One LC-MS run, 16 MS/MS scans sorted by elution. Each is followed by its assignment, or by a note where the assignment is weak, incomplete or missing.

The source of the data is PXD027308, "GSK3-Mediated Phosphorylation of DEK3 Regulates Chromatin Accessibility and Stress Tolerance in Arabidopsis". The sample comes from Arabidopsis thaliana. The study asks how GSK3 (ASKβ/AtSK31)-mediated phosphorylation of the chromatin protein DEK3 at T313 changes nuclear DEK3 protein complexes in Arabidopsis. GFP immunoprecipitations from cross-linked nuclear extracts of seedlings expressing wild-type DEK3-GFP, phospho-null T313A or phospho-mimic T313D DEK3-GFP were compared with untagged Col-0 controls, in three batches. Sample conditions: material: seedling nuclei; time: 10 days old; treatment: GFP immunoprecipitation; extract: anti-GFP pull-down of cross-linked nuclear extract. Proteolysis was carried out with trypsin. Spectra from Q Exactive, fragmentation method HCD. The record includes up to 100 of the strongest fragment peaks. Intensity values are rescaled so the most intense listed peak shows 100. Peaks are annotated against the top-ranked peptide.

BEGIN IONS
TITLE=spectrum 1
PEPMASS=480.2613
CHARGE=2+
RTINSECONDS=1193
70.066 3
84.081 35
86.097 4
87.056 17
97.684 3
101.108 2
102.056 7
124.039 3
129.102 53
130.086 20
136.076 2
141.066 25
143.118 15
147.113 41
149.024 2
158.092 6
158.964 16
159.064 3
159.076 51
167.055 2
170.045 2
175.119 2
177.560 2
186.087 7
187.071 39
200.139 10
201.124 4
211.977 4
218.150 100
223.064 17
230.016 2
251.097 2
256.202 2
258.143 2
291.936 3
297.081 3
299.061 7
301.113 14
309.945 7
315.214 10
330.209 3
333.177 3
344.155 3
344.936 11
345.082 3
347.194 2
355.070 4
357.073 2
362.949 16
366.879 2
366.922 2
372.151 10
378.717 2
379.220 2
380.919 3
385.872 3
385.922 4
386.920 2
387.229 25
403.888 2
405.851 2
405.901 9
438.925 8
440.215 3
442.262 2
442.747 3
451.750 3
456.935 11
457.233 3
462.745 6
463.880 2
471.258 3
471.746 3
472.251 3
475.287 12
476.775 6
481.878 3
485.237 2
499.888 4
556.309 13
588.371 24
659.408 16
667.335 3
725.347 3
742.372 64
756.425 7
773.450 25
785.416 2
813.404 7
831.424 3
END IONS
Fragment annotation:
y1 +K	147.113
y2 +A	218.150
y3 +D	333.177
y4 +K[+14.0157]	475.287
y5 +L	588.371
y6 +A	659.408
y6²⁺	330.209
y7 +N	773.450
y7²⁺	387.229
y8²⁺ +E	451.750
b2 +GE	187.071
b3 +N	301.113
b4 +A	372.151
b5 +L	485.237
b7 +K[+14.0157]D	742.372
b8 +A	813.404
y1-H2O	129.102
y1-NH3	130.086
y2-H2O	200.139
y2-NH3	201.124
y7-NH3	756.425
y7-NH3²⁺	378.717
y8-H2O²⁺	442.747
b7-NH3	725.347
a2	159.076
a4	344.155
a8	785.416
parent-H2O²⁺	471.258
parent-NH3²⁺	471.746
int NA-CO	158.092
int NA	186.087
int LK[+14.0157]	256.202
int K[+14.0157]D	258.143
immonium K-NH3	84.081
immonium L/I	86.097
immonium N	87.056
immonium K	101.108
immonium E	102.056
parent-NH3²⁺+i	472.251
Proposed peptide: GENALK[+14.0157]DAK (70%); GENALKD[+14.0157]AK (20%)
Too few site-determining ions to place the modification firmly.

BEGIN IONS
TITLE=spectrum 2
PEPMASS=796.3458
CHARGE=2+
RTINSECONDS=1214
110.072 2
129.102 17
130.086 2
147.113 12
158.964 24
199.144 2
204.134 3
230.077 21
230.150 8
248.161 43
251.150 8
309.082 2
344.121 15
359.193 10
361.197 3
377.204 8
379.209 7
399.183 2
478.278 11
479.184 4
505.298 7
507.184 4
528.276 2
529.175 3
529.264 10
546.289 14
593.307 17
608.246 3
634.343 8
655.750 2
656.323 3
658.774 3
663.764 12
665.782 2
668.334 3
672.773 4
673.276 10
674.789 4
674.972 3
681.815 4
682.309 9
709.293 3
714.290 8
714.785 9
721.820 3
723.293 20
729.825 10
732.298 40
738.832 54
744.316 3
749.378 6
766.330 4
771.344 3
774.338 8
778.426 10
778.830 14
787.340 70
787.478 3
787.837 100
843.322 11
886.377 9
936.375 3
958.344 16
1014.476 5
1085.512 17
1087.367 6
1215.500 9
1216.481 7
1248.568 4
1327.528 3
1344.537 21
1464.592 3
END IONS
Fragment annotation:
y1 +K	147.113
y2 +T	248.161
y3 +E	377.204
y4 +K	505.298
y5 +E	634.343
y6 +D	749.378
y7 +D[+21.9819]	886.377
y8 +K	1014.476
y9 +A	1085.512
y10 +Y	1248.568
y11²⁺ +N	681.815
y12²⁺ +N	738.832
b2 +DN	230.077
b3 +N	344.121
b4 +Y	507.184
b7 +AKD[+21.9819]	843.322
b8 +D	958.344
b10 +EK	1215.500
b10²⁺	608.246
b11 +E	1344.537
b11²⁺	672.773
b12²⁺ +T	723.293
y1-H2O	129.102
y1-NH3	130.086
y2-H2O	230.150
y3-H2O	359.193
y12-H2O²⁺	729.825
b11-H2O²⁺	663.764
b12-H2O²⁺	714.290
b12-NH3²⁺	714.785
parent-H2O²⁺	787.340
parent-NH3²⁺	787.837
Proposed peptide: DNNYAKDDEKETK plus a sodium ion in place of a proton (+21.982 Da), site not determined (90%)

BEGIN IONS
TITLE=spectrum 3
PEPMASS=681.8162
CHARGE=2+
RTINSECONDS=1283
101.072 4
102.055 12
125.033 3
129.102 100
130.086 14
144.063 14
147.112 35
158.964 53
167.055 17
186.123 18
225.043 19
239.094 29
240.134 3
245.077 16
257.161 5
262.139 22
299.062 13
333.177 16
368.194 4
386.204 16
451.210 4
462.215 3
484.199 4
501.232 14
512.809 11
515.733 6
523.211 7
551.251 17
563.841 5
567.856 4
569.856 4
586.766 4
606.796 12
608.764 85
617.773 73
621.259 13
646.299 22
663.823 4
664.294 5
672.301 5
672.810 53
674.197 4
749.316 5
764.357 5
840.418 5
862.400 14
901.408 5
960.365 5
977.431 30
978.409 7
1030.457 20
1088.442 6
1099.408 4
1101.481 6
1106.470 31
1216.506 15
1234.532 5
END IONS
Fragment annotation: none made
Proposed peptide: no reliable match

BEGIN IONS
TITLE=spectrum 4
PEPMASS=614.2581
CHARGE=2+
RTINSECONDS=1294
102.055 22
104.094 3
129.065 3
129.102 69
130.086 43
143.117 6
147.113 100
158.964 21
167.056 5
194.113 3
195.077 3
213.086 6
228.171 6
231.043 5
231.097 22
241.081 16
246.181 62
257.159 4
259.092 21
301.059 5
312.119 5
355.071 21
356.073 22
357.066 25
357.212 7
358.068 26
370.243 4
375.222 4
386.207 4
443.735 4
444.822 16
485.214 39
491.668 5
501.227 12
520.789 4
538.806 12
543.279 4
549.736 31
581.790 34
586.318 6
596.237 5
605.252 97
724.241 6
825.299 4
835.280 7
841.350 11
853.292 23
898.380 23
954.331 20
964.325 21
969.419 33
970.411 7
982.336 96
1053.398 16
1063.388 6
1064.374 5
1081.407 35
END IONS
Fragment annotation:
y1 +K	147.113
y2 +V	246.181
y3 +E	375.222
y10	898.380
y11 +A	969.419
y11²⁺	485.214
y12²⁺ +E	549.736
b2 +EE	259.092
b10	853.292
b11 +E	982.336
b12 +V	1081.407
y1-H2O	129.102
y1-NH3	130.086
y2-H2O	228.171
y3-H2O	357.212
b2-H2O	241.081
b3-H2O	312.119
b10-H2O	835.280
b11-H2O	964.325
b12-H2O	1063.388
a1	102.055
a2	231.097
a10	825.299
parent-H2O²⁺	605.252
int AG	129.065
Proposed peptide: EEAGGSGGGEEVK with a sodium ion in place of a proton (+21.982 Da) (unlocalised) (90%)

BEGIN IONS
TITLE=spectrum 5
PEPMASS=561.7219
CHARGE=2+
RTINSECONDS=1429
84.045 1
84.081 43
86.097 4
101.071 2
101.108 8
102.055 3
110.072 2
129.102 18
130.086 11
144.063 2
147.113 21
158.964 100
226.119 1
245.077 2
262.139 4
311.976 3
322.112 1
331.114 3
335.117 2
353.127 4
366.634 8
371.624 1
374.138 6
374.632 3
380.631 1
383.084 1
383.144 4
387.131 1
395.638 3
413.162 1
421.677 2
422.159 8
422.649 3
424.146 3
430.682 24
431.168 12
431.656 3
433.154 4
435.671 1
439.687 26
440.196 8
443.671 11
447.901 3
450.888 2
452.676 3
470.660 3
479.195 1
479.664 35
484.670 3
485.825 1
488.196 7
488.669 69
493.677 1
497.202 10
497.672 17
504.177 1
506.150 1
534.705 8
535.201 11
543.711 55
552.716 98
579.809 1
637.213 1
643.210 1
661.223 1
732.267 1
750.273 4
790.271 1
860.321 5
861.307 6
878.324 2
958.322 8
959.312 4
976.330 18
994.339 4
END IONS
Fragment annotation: none made
Proposed peptide: no peptide assigned

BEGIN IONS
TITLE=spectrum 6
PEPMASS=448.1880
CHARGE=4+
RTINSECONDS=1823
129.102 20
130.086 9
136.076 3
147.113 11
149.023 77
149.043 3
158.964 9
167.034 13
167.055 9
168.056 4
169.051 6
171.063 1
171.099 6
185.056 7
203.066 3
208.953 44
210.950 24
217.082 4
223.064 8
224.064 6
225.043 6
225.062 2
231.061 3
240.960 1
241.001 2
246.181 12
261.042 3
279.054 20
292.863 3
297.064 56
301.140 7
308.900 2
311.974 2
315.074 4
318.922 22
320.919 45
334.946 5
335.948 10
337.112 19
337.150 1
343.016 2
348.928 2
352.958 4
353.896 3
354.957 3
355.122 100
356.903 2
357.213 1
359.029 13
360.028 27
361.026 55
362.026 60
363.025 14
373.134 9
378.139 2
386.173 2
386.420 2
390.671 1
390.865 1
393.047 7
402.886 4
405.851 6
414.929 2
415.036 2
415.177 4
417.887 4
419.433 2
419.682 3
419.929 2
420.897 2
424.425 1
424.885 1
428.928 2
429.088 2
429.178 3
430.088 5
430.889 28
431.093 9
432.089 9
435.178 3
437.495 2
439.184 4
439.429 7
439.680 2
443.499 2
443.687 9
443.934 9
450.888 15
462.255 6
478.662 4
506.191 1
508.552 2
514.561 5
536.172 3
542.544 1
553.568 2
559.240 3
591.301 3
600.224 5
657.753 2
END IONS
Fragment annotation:
y1 +K	147.113
y2 +V	246.181
y4 +SE	462.255
y5 +E	591.301
y14⁴⁺	419.433
b2 +DD	231.061
b5 +EKA	559.240
b8²⁺ +E[+37.9469]TE	478.662
b9²⁺ +D	536.172
b10²⁺ +K	600.224
b11³⁺ +E	443.499
y1-H2O	129.102
y1-NH3	130.086
y3-H2O	357.213
a2	203.066
parent-H2O⁴⁺	443.687
parent-NH3⁴⁺	443.934
y14⁴⁺+i	419.682
y14⁴⁺+2i	419.929
Proposed peptide: DDEKAETEDKESEVK, carrying a calcium ion in place of two protons (+37.947 Da) at an undetermined site (40%); something else (60%)

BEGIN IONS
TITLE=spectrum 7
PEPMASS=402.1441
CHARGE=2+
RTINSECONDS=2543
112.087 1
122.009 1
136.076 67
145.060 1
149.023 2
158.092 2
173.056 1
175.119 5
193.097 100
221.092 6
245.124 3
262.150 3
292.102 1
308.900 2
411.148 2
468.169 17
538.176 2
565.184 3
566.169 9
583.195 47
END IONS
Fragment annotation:
y1 +R	175.119
y2 +S	262.150
y3 +C[+45.9877]	411.148
y4 +G	468.169
y5 +N[+0.9840]	583.195
y5²⁺	292.102
b2 +GY	221.092
y1-NH3	158.092
y2-NH3	245.124
y5-H2O	565.184
y5-NH3	566.169
a2	193.097
int N[+0.9840]G-CO	145.060
int N[+0.9840]G	173.056
immonium R-NH3	112.087
immonium Y	136.076
Proposed peptide: GYN[+0.9840]GC[+45.9877]SR (90%)

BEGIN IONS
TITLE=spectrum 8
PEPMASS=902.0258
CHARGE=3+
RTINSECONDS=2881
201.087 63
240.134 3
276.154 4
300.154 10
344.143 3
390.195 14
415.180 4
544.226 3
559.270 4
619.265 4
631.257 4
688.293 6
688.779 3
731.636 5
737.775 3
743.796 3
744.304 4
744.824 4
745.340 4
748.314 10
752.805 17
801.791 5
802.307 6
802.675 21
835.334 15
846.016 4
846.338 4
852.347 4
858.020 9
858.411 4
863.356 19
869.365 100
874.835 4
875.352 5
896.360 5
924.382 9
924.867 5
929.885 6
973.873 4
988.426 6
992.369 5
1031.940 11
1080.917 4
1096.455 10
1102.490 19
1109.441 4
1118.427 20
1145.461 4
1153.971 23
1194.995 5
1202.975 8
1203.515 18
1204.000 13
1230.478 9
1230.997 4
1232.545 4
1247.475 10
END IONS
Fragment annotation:
y2 +EK	276.154
y3 +N	390.195
y5 +ND	619.265
y6 +E	748.314
y8 +ED	992.369
y13²⁺	801.791
y18²⁺	1080.917
y19²⁺ +E	1145.461
y20²⁺ +D	1202.975
y20³⁺	802.307
y21³⁺ +V	835.334
b2 +AE	201.087
b3 +V	300.154
b4 +D	415.180
b5 +E	544.226
b6 +S	631.257
b8 +KV	858.411
b10 +ED	1102.490
b13²⁺ +EKE	744.824
y10-H3PO4	1118.427
y11-H3PO4	1247.475
y12-H3PO4²⁺	688.293
y13-H3PO4²⁺	752.805
y15-H3PO4²⁺	874.835
y16-H3PO4²⁺	924.382
y17-H3PO4²⁺	988.426
y18-H3PO4²⁺	1031.940
y19-H3PO4²⁺	1096.455
y20-H3PO4²⁺	1153.971
y21-H3PO4²⁺	1203.515
b17-H3PO4²⁺	929.885
b22-H3PO4²⁺	1230.478
parent-H3PO4³⁺	869.365
parent-NH3³⁺	896.360
int EVD	344.143
Proposed peptide: AEVDESKVEDEKEGS[+79.9663]EDENDNEK (98%)
Modified residues: phosphorylation on S15 | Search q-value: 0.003

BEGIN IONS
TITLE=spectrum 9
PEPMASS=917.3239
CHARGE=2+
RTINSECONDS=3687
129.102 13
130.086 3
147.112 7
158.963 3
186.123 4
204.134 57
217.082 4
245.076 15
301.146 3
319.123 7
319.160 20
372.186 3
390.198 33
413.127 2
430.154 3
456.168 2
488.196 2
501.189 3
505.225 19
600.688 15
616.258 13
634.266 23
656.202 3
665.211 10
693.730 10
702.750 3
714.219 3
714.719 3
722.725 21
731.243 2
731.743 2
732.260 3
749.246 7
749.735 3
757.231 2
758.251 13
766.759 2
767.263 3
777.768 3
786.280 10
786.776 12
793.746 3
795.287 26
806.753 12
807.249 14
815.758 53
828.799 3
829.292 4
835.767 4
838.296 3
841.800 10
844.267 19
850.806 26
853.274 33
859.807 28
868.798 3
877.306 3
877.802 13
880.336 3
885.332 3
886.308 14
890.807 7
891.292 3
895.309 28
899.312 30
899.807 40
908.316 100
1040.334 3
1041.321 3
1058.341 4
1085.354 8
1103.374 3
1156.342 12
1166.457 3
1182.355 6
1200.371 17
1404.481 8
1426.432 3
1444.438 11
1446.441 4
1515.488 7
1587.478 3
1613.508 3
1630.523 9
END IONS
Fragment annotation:
y1 +K	147.112
y2 +G	204.134
y3 +D	319.160
y4 +A	390.198
y5 +D	505.225
y6 +E	634.266
y8 +MD	880.336
y11 +ATN	1166.457
y13 +AE[+37.9469]	1404.481
y13²⁺	702.750
y15²⁺ +GQ	795.287
y16²⁺ +E	859.807
b2 +DE	245.076
b4 +GQ	430.154
b5 +A	501.189
b10	1085.354
b11 +D	1200.371
b13 +ED	1444.438
b14 +A	1515.488
b15 +D	1630.523
y1-H2O	129.102
y1-NH3	130.086
y2-H2O	186.123
y3-H2O	301.146
y4-H2O	372.186
y5-NH3	488.196
y6-H2O	616.258
y7-NH3	732.260
y13-H2O²⁺	693.730
y14-NH3²⁺	758.251
y15-H2O²⁺	786.280
y15-NH3²⁺	786.776
y16-H2O²⁺	850.806
b4-NH3	413.127
b11-H2O	1182.355
b13-H2O	1426.432
b15-NH3	1613.508
a2	217.082
parent-H2O²⁺	908.316
Proposed peptide: DEGQAEATNMDEDADGK, carrying a calcium ion in place of two protons (+37.947 Da) at an undetermined site (90%)

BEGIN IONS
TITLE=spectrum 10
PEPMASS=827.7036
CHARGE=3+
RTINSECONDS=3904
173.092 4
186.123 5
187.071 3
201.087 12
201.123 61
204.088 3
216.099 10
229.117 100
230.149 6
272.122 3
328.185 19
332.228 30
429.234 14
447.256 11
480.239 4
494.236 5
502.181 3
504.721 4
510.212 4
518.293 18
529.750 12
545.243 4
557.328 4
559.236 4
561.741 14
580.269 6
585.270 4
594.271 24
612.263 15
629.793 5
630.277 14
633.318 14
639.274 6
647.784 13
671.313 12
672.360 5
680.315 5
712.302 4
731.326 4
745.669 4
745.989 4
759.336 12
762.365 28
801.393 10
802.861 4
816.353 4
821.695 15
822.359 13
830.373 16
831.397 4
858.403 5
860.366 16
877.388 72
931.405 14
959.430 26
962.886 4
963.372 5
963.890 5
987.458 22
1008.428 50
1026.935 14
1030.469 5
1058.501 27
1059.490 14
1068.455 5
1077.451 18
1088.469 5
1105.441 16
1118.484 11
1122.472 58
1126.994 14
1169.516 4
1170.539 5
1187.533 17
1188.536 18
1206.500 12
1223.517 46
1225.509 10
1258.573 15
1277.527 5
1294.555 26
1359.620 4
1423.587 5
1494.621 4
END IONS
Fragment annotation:
y3 +GKK	332.228
y4 +D	447.256
y5 +A	518.293
y6 +D	633.318
y7 +E	762.365
y8 +D	877.388
y9 +M	1008.428
y9²⁺	504.721
y10 +N	1122.472
y10²⁺	561.741
y11 +T	1223.517
y11²⁺	612.263
y12 +A	1294.555
y12²⁺	647.784
y13 +E	1423.587
y13²⁺	712.302
y14 +A	1494.621
y18²⁺	962.886
y19²⁺ +K	1026.935
y20²⁺ +T	1077.451
y21²⁺ +V	1126.994
b2 +VE	229.117
b3 +V	328.185
b4 +T	429.234
b5 +K	557.328
b6 +D	672.360
b7 +E	801.393
b9 +GQ[+0.9840]	987.458
b9²⁺	494.236
b10 +A	1058.501
b10²⁺	529.750
b11 +E	1187.533
b11²⁺	594.271
b12 +A	1258.573
b12²⁺	629.793
b13 +T	1359.620
b13²⁺	680.315
b15²⁺ +NM	802.861
b16²⁺ +D	860.366
y10-NH3	1105.441
y11-NH3	1206.500
y12-NH3	1277.527
y12-NH3²⁺	639.274
y20-H2O²⁺	1068.455
y21-NH3²⁺	1118.484
b11-H2O	1169.516
b11-H2O²⁺	585.270
b13-H2O²⁺	671.313
a2	201.123
parent-H2O³⁺	821.695
int AT	173.092
int GK	186.123
int EG	187.071
int Q[+0.9840]A	201.087
int TN	216.099
int TK	230.149
int AEA	272.122
b11+i	1188.536
Proposed peptide: VEVTKDEGQ[+0.9840]AEATNMDEDADGKK (98%)
Modified residues: deamidation on Q9 | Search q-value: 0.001

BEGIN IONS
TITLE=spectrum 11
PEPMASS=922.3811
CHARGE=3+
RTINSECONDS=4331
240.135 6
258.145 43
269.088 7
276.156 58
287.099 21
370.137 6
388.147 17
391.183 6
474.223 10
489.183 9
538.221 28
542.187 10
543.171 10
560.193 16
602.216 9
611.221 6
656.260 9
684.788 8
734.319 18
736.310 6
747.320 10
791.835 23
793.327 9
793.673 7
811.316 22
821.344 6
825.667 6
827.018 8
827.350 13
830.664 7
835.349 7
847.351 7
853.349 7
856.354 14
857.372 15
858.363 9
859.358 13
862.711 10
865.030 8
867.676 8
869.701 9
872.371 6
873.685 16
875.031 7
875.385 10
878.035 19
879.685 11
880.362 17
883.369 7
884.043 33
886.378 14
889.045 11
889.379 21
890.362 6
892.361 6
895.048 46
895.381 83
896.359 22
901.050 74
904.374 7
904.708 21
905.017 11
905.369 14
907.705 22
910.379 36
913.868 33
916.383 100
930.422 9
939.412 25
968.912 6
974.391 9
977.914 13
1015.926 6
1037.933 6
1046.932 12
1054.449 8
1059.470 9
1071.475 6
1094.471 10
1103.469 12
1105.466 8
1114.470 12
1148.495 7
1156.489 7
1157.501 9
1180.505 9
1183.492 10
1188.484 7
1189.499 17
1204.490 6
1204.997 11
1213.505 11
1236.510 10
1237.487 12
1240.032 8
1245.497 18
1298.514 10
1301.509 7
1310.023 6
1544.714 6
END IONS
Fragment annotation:
y2 +EK	276.156
y3 +D	391.183
y4 +M[+15.9949]	538.221
y7 +GTD	811.316
y8 +K	939.412
y9 +D	1054.449
y10 +E	1183.492
y11 +D	1298.514
y18²⁺	1046.932
y19²⁺ +I	1103.469
y21²⁺ +GD	1189.499
y22²⁺ +T	1240.032
y22³⁺	827.018
y23³⁺ +N	865.030
y24³⁺ +G	884.043
b3 +DGN	287.099
b4 +T	388.147
b6 +GD	560.193
b9 +IKE	930.422
b13²⁺	684.788
b14²⁺ +V	734.319
b15²⁺ +D	791.835
b16²⁺ +E	856.354
b17²⁺ +D	913.868
b18²⁺ +K	977.914
b21²⁺ +GTD	1114.470
b23²⁺ +M[+15.9949]D	1245.497
b24²⁺ +E	1310.023
y2-H2O	258.145
y4-CH4SO	474.223
y13-NH3²⁺	747.320
y18-H2O²⁺	1037.933
y19-CH4SO²⁺	1071.475
y19-H2O²⁺	1094.471
y21-CH4SO²⁺	1157.501
y21-H2O²⁺	1180.505
b3-H2O	269.088
b4-H2O	370.137
b6-H2O	542.187
b6-NH3	543.171
b7-NH3	656.260
b16-H2O²⁺	847.351
b18-H2O²⁺	968.912
b21-H2O²⁺	1105.466
b24-NH3²⁺	1301.509
parent-CH4SO³⁺	901.050
parent-H2O³⁺	916.383
y22³⁺+i	827.350
Proposed peptide: DGNTGDIKEEGTLVDEDKGTDM[+15.9949]DEK + a calcium ion in place of two protons (+37.947 Da) (site open) (90%)

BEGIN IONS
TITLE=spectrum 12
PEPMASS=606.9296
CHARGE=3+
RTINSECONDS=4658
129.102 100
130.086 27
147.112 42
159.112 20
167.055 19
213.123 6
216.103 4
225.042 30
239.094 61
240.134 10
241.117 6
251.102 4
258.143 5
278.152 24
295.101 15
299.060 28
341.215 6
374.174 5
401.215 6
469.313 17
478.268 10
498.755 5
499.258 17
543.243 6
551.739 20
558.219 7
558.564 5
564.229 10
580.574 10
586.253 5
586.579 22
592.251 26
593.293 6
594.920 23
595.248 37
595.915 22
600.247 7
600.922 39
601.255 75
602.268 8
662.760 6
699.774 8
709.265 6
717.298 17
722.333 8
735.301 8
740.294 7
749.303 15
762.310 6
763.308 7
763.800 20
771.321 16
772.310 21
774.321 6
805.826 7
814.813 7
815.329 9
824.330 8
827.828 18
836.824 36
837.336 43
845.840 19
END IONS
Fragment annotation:
y1 +K	147.112
y2 +M	278.152
y4 +TV	478.268
y5 +D	593.293
y10²⁺	551.739
y15²⁺	845.840
y15³⁺	564.229
b2 +KE	258.143
b5 +QTD	602.268
b6 +D	717.298
b7 +G	774.321
b14²⁺	771.321
b15²⁺ +M	836.824
y1-H2O	129.102
y1-NH3	130.086
y11-H2O²⁺	600.247
y14-H2O²⁺	772.310
y15-NH3²⁺	837.336
b2-H2O	240.134
b2-NH3	241.117
b14-H2O²⁺	762.310
b15-H2O²⁺	827.828
parent-H2O³⁺	600.922
parent-NH3³⁺	601.255
Proposed peptide: KEQTDDGVSVEDTVMK with a calcium ion in place of two protons (+37.947 Da) (unlocalised) (90%)

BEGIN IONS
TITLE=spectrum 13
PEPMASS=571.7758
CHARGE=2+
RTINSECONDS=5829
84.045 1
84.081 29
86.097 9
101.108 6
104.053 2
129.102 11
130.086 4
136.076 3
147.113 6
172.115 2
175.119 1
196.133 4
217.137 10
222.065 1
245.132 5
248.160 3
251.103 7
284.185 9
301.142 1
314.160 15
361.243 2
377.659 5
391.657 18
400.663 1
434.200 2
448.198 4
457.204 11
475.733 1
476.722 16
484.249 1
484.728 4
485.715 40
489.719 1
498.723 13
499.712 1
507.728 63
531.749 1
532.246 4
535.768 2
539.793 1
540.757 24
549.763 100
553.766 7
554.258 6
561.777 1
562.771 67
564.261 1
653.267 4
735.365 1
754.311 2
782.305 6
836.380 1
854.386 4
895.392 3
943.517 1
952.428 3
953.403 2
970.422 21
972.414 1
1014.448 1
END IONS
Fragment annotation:
y1 +K	147.113
y2 +T	248.160
y3 +L	361.243
b2 +MI	245.132
b5 +IQE[+37.9469]	653.267
b6 +E	782.305
b7 +L	895.392
y1-H2O	129.102
y1-NH3	130.086
a2	217.137
a6	754.311
parent-H2O²⁺	562.771
immonium E-H2O	84.045
immonium K-NH3	84.081
immonium L/I	86.097
immonium K	101.108
immonium M	104.053
Proposed peptide: MIIQEELTK with a calcium ion in place of two protons (+37.947 Da); the site is not settled (50%); something else (50%)

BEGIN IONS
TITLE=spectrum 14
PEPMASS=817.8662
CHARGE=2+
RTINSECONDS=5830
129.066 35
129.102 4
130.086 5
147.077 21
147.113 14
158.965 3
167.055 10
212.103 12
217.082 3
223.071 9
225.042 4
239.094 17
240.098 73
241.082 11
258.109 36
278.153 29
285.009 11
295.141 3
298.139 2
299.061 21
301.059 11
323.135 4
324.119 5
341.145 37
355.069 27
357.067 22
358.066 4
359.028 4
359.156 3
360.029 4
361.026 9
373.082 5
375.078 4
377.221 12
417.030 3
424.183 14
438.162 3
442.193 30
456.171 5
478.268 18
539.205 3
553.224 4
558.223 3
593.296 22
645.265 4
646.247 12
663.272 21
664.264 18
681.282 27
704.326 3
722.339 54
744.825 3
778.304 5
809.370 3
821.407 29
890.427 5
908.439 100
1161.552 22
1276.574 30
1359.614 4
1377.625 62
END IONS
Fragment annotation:
y1 +K	147.113
y2 +M	278.153
y3 +V	377.221
y4 +T	478.268
y5 +D	593.296
y6 +E	722.339
y7 +V	821.407
y8 +S	908.439
y11 +D[-18.0106]GV	1161.552
y12 +D	1276.574
y13 +T	1377.625
b2 +EQ	258.109
b3 +T	359.156
y1-H2O	129.102
y1-NH3	130.086
y6-H2O	704.326
y8-H2O	890.427
y13-H2O	1359.614
y14-NH3²⁺	744.825
b2-H2O	240.098
b2-NH3	241.082
b3-H2O	341.145
b4-H2O	456.171
int TD	217.082
Proposed peptide: EQTDD[-18.0106]GVSVEDTVMK (65%); EQTD[-18.0106]DGVSVEDTVMK (20%); something else (15%)
Too few site-determining ions to place the modification firmly.

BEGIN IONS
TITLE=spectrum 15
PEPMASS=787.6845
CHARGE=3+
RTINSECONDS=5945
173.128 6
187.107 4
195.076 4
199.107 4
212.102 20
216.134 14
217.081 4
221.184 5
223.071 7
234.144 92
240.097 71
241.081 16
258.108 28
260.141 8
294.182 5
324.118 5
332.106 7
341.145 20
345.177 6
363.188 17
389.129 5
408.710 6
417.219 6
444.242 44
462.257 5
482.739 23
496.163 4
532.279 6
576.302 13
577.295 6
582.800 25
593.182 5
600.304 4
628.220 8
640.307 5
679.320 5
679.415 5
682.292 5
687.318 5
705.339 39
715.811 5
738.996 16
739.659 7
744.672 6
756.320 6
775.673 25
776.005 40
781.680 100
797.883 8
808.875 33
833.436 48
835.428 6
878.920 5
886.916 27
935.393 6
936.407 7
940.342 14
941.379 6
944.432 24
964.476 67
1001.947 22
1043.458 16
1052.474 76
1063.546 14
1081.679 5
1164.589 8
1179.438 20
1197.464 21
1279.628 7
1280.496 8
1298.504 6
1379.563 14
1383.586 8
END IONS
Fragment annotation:
y2 +SK	234.144
y3 +E	363.188
y4 +V	462.257
y5 +N	576.302
y6 +E	705.339
y7 +K	833.436
y7²⁺	417.219
y8 +M	964.476
y8²⁺	482.739
y9 +V	1063.546
y9²⁺	532.279
y10 +T	1164.589
y10²⁺	582.800
y11 +D	1279.628
y11²⁺	640.307
y14²⁺ +SVE[+21.9819]	808.875
y16²⁺ +GV	886.916
y17²⁺ +D	944.432
y18²⁺ +D	1001.947
y19²⁺ +T	1052.474
y20³⁺ +Q	744.672
b2 +EQ	258.108
b11	1197.464
b12 +T	1298.504
y2-H2O	216.134
y3-H2O	345.177
y4-H2O	444.242
y6-H2O	687.318
y7-NH3²⁺	408.710
y19-H2O²⁺	1043.458
b2-H2O	240.097
b2-NH3	241.081
b3-H2O	341.145
b6-H2O	628.220
b11-H2O	1179.438
b12-H2O	1280.496
b13-H2O	1379.563
b17-H2O²⁺	941.379
parent-H2O³⁺	781.680
int VS	187.107
int TD	217.081
int MK	260.141
int TDD	332.106
int TDDG	389.129
Proposed peptide: EQTDDGVSVEDTVMKENVESK and a sodium ion in place of a proton (+21.982 Da), position not fixed by the fragments (90%)

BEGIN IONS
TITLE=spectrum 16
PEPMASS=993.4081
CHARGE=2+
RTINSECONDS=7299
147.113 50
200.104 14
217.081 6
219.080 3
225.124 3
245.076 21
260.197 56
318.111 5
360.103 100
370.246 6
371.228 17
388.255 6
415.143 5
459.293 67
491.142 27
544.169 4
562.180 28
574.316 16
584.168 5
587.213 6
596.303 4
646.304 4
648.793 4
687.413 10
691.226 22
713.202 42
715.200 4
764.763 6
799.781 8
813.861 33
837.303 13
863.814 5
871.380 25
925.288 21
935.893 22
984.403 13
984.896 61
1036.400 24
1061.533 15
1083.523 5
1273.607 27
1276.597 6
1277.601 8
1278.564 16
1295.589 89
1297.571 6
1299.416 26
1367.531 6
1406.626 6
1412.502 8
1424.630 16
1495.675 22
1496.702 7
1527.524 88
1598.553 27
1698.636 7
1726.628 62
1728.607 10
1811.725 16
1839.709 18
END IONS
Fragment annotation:
y1 +K	147.113
y2 +I	260.197
y3 +Q	388.255
y4 +A	459.293
y5 +D	574.316
y6 +I	687.413
y9 +NME	1061.533
y11 +PD[+21.9819]	1295.589
y12 +E	1424.630
y13 +A	1495.675
y14²⁺ +M	813.861
y15²⁺ +D	871.380
y16²⁺ +E	935.893
b2 +DE	245.076
b3 +D	360.103
b4 +M	491.142
b5 +A	562.180
b6 +E	691.226
b8 +PD[+21.9819]	925.288
b11 +NME	1299.416
b12 +I	1412.502
b13 +D	1527.524
b14 +A	1598.553
b15 +Q	1726.628
b16 +I	1839.709
y3-H2O	370.246
y3-NH3	371.228
y11-H2O	1277.601
y11-NH3	1278.564
y12-H2O	1406.626
b5-H2O	544.169
a2	217.081
parent-H2O²⁺	984.403
parent-NH3²⁺	984.896
int AQ	200.104
int DMA	318.111
Proposed peptide: DEDMAEPDNMEIDAQIK with a sodium ion in place of a proton (+21.982 Da) (unlocalised) (90%)